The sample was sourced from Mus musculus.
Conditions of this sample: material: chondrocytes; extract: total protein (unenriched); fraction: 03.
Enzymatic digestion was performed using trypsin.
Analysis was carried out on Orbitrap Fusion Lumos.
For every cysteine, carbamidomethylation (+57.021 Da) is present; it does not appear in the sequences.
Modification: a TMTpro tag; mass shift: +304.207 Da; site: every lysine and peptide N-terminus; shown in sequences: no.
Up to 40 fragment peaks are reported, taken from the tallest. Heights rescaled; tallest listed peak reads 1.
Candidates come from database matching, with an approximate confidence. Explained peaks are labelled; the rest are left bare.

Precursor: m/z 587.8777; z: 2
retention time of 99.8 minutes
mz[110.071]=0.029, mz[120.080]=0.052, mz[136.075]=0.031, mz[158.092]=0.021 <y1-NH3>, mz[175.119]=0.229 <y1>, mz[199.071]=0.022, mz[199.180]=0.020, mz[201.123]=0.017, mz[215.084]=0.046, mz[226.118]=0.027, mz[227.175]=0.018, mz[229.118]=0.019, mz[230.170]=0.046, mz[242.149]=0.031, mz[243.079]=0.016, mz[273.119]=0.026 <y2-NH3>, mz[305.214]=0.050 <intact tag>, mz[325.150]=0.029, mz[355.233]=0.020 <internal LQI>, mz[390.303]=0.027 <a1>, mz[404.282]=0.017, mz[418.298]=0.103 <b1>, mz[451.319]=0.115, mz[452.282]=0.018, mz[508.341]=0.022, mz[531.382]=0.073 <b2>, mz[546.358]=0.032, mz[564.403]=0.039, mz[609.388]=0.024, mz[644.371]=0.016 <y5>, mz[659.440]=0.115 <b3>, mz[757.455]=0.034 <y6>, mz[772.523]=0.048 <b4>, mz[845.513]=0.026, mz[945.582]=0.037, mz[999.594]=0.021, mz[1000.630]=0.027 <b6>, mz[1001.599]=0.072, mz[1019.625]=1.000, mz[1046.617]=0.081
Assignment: LLQIIDR (0.98)
Mods: only the fixed ones
Elemental formula: C47[13C]7H96N12[15N]2O14
Explained intensity: 29%
Cleavages seen: 5 of 6
Protein match: Beta-catenin-like protein 1 (Ctnnbl1, Q9CWL8)
Position in protein: 59-65
Protein's organism: Mus musculus
Measured neutral mass: 1173.741 Da